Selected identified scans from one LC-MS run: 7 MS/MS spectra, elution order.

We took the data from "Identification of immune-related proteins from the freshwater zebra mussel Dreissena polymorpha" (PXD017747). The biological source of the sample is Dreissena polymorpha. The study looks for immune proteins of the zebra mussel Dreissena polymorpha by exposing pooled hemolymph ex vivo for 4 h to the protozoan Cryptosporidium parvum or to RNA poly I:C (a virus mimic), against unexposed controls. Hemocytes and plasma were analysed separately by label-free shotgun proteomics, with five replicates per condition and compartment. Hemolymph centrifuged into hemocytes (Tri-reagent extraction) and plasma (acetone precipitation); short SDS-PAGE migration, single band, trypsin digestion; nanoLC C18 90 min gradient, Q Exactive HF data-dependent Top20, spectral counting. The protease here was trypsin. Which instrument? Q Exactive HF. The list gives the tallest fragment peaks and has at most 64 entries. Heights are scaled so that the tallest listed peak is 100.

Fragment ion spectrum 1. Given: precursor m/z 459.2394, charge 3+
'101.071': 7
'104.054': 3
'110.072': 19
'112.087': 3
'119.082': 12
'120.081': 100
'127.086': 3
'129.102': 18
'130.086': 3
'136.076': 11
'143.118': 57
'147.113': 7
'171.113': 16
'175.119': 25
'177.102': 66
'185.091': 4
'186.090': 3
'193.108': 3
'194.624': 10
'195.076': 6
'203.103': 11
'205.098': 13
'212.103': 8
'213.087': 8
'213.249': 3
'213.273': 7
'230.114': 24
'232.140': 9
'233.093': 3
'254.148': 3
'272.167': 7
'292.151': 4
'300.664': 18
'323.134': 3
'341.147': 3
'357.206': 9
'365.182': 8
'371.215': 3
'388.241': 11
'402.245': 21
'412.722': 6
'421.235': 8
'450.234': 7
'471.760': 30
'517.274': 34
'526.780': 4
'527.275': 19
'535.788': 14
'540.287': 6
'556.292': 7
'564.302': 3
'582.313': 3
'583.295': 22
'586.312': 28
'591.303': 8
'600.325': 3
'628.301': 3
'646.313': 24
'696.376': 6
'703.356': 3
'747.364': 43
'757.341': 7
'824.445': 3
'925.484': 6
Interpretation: GFTQTQLPDRGR (prob. 99%)
Ions assigned: 101.071 = imm Q; 112.087 = imm R-NH3; 120.081 = imm F; 175.119 = y1; 177.102 = a2; 185.091 = internal-PD-CO; 194.624 = y3++; 205.098 = b2; 212.103 = internal-TQ-H2O; 213.087 = internal-PD; 230.114 = internal-TQ; 232.140 = y2; 292.151 = y5-NH3++; 300.664 = y5++; 357.206 = y6++; 371.215 = y3-NH3; 388.241 = y3; 412.722 = y7-NH3++; 421.235 = y7++; 471.760 = y8++; 526.780 = y9-H2O++; 527.275 = y9-NH3++; 535.788 = y9++; 582.313 = y5-H2O; 583.295 = y5-NH3; 586.312 = y10++; 600.325 = y5; 696.376 = y6-NH3; 824.445 = y7-NH3; 925.484 = y8-NH3

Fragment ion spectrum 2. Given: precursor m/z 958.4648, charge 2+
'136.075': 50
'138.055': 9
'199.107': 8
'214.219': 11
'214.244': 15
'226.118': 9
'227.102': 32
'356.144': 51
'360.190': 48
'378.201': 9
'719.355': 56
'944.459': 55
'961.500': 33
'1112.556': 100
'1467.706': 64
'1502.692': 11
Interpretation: LTYAPEEPAPQPSAETSK (prob. 90%)
Ions assigned: 136.075 = imm Y; 199.107 = internal-PE-CO; 226.118 = internal-PQ; 227.102 = internal-PE; 356.144 = internal-PEE; 360.190 = b3-H2O; 378.201 = b3; 719.355 = y7; 944.459 = y9; 1112.556 = y11

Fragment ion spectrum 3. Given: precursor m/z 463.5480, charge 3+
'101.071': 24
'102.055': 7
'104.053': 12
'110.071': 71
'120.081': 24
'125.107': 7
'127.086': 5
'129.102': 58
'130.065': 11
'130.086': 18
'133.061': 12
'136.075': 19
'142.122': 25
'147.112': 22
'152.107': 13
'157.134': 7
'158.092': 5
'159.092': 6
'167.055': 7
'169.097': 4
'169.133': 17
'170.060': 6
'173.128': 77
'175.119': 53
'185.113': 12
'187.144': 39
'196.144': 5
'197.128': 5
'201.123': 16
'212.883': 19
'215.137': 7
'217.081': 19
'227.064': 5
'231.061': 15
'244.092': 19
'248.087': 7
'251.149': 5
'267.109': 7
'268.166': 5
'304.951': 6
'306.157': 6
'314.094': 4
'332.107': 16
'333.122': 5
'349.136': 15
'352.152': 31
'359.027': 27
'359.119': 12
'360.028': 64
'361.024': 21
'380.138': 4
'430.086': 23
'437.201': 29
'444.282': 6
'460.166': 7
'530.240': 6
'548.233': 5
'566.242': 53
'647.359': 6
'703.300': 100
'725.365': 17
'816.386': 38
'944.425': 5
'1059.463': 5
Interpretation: LTDDQIHEMMR (prob. 99%)
Ions assigned: 101.071 = imm Q; 102.055 = imm E; 104.053 = imm M; 110.071 = imm H; 158.092 = y1-NH3; 175.119 = y1; 187.144 = a2; 197.128 = b2-H2O; 215.137 = b2; 306.157 = y2; 332.107 = internal-TDD; 352.152 = y5++; 359.119 = internal-DDQ; 437.201 = y3; 460.166 = internal-TDDQ; 530.240 = y8++; 548.233 = y4-H2O; 566.242 = y4; 703.300 = y5; 816.386 = y6; 1059.463 = y8

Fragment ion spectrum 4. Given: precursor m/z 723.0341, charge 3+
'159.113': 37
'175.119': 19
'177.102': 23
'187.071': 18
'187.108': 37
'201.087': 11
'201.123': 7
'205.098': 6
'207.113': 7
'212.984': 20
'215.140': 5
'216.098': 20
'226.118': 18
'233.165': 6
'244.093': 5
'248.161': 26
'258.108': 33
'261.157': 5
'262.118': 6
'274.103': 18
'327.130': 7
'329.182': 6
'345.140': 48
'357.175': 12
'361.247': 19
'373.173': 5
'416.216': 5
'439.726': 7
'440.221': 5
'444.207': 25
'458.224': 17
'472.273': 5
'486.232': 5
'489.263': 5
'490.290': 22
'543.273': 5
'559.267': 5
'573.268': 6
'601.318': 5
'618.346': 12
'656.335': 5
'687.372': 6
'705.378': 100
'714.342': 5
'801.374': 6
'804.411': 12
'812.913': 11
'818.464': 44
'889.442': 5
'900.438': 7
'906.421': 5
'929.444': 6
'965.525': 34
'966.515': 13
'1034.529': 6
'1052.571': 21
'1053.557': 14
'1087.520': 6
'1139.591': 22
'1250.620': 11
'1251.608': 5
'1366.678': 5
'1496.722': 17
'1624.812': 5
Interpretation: VSGEAVKNDQSSFISQELTK (prob. 99%)
Ions assigned: 159.113 = a2; 187.071 = internal-GE; 187.108 = b2; 201.087 = internal-EA; 201.123 = internal-IS; 215.140 = internal-LT; 216.098 = internal-QS; 226.118 = b3-H2O; 233.165 = internal-FI-CO; 244.093 = internal-DQ; 248.161 = y2; 258.108 = internal-QE; 261.157 = internal-FI; 274.103 = internal-SGE; 327.130 = internal-SQE-H2O; 329.182 = internal-ISQ; 345.140 = internal-SQE; 357.175 = internal-GEAV; 361.247 = y3; 373.173 = b4; 416.216 = a5; 444.207 = b5; 458.224 = internal-ISQE; 472.273 = y4-H2O; 486.232 = internal-KNDQ; 490.290 = y4; 543.273 = b6; 601.318 = y5-NH3; 618.346 = y5; 687.372 = y6-H2O; 705.378 = y6; 804.411 = y14-NH3++; 812.913 = y14++; 818.464 = y7; 889.442 = y16-NH3++; 900.438 = b9; 965.525 = y8; 1034.529 = y19++; 1052.571 = y9; 1139.591 = y10; 1250.620 = y11-NH3; 1496.722 = y13; 1624.812 = y14

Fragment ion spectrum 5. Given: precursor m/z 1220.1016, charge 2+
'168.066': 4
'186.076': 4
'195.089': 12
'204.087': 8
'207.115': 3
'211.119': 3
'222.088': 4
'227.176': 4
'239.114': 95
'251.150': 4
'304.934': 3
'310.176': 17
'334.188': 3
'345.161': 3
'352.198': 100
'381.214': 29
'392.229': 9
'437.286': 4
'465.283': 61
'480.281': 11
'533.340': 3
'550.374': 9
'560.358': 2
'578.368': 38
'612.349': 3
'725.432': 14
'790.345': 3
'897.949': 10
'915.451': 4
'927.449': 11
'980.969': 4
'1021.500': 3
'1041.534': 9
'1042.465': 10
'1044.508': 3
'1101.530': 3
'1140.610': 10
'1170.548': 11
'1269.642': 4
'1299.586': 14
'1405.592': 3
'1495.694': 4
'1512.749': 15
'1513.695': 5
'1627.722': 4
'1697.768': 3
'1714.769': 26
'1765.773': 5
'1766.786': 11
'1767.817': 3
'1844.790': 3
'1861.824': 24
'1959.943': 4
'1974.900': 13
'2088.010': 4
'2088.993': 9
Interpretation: THILLFSDNVEKDSDNMVAYK (prob. 99%)
Ions assigned: 211.119 = a2; 227.176 = internal-IL; 239.114 = b2; 251.150 = internal-HI; 310.176 = y2; 334.188 = b3-H2O; 345.161 = internal-NMV; 352.198 = b3; 381.214 = y3; 437.286 = a4; 465.283 = b4; 480.281 = y4; 550.374 = a5; 560.358 = b5-H2O; 578.368 = b5; 725.432 = b6; 1021.500 = b18-NH3++; 1041.534 = b9; 1042.465 = y9; 1044.508 = y18++; 1140.610 = b10; 1170.548 = y10; 1269.642 = b11; 1299.586 = y11; 1495.694 = y13-NH3; 1512.749 = b13; 1627.722 = y14; 1714.769 = y15; 1844.790 = y16-NH3; 1861.824 = y16; 1959.943 = b17; 1974.900 = y17; 2088.010 = y18

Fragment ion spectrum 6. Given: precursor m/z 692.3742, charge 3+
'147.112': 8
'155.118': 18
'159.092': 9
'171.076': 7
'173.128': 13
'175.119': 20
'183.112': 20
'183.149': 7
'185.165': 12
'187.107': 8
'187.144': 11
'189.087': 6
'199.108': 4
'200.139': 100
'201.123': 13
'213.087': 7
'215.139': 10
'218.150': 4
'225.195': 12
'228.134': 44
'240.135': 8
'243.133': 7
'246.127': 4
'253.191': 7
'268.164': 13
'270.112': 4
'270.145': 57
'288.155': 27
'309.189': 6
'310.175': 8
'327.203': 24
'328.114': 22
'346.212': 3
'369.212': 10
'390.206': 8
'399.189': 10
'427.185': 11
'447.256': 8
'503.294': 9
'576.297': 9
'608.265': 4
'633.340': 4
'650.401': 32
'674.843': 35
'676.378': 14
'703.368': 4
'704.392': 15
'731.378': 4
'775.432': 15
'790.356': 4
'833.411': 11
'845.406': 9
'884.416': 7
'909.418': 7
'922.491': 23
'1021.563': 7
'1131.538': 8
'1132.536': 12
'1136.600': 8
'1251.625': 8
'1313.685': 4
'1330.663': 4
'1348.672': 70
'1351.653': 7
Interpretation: NLVTSVIPDDVFAKETQAK (prob. 99%)
Ions assigned: 147.112 = y1; 171.076 = internal-TS-H2O; 187.107 = internal-SV; 189.087 = internal-TS; 200.139 = a2; 201.123 = y2-NH3; 213.087 = internal-PD; 218.150 = y2; 228.134 = b2; 270.145 = internal-VTS-H2O; 288.155 = internal-VTS; 309.189 = b3-H2O; 310.175 = b3-NH3; 327.203 = b3; 328.114 = internal-PDD; 346.212 = y3; 427.185 = internal-PDDV; 447.256 = y4; 576.297 = y5; 674.843 = y12++; 704.392 = y6; 731.378 = y13++; 775.432 = y7; 922.491 = y8; 1021.563 = y9; 1136.600 = y10; 1251.625 = y11; 1330.663 = y12-H2O; 1348.672 = y12

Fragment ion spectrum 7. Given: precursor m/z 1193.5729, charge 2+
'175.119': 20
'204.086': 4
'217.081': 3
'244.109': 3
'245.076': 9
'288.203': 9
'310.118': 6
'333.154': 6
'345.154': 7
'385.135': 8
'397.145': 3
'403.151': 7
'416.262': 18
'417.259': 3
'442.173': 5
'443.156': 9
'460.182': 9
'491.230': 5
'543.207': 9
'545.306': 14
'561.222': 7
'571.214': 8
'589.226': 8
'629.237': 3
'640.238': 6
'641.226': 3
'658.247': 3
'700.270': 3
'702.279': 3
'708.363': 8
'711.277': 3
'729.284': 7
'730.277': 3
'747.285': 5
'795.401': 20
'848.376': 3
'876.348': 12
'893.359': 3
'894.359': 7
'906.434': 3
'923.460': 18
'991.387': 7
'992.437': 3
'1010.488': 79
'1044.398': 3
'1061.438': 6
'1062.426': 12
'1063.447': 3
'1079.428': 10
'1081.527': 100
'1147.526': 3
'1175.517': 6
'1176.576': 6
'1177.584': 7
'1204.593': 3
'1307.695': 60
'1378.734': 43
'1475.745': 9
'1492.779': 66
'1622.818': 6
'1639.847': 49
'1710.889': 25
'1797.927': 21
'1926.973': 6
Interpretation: WGTDESAFNAILASQSYEQLR (prob. 99%)
Ions assigned: 175.119 = y1; 217.081 = internal-TD; 244.109 = b2; 245.076 = internal-DE; 288.203 = y2; 333.154 = internal-AFN; 345.154 = b3; 416.262 = y3; 442.173 = b4-H2O; 460.182 = b4; 545.306 = y4; 571.214 = b5-H2O; 589.226 = b5; 658.247 = b6-H2O; 708.363 = y5; 729.284 = b7-H2O; 795.401 = y6; 876.348 = b8-H2O; 894.359 = b8; 906.434 = y7-NH3; 923.460 = y7; 991.387 = b9-NH3; 1010.488 = y8; 1061.438 = b10-H2O; 1062.426 = b10-NH3; 1081.527 = y9; 1177.584 = y10-NH3; 1307.695 = y11; 1378.734 = y12; 1475.745 = y13-NH3; 1492.779 = y13; 1622.818 = y14-NH3; 1639.847 = y14; 1710.889 = y15; 1797.927 = y16; 1926.973 = y17